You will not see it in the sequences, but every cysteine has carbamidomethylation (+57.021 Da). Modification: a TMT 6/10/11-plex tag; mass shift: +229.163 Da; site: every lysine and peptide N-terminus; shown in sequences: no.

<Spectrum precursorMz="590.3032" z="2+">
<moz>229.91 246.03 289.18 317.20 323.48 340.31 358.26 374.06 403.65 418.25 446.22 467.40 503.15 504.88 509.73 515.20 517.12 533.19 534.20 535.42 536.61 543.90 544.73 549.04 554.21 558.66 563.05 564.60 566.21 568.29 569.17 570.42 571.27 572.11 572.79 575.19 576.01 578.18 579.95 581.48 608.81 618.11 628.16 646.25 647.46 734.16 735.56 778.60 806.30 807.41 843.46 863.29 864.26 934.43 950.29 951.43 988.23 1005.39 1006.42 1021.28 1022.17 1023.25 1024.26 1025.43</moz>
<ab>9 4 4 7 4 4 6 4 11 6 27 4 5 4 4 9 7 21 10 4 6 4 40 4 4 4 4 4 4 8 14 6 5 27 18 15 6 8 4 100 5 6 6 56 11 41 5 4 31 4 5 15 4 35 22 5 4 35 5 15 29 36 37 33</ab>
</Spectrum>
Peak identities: 246.03 is y2; 374.06 is y3; 534.20 is y4; 734.16 is y6; 863.29 is y7; 317.20 is b1; 446.22 is b2; 533.19 is b3; 646.25 is b4; 806.30 is b5; 934.43 is b6; 1005.39 is b7; 517.12 is y4-NH3; 515.20 is b3-H2O; 289.18 is a1; 418.25 is a2; 581.48 is precursor-H2O++; 807.41 is b5 iso1; 864.26 is y7 iso1; 1006.42 is b7 iso1
Ranking:
  SESLCQAR - very high, 99%
Mods: only the fixed ones | Elemental formula: C44[13C]4H83N14[15N]O17S | Error: +0.2 ppm | Explained intensity: 48% | Cleavages seen: 7 of 7 | Protein's organism: Saccharomyces cerevisiae

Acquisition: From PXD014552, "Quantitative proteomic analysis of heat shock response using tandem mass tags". The origin of the sample is Saccharomyces cerevisiae. Experimental condition: run type: fraction series; method: TMT 2-plex, multinotch SPS-MS3, Orbitrap Fusion; fraction: fraction 11. Low-resolution MS/MS; allow 0.5 m/z on fragment masses.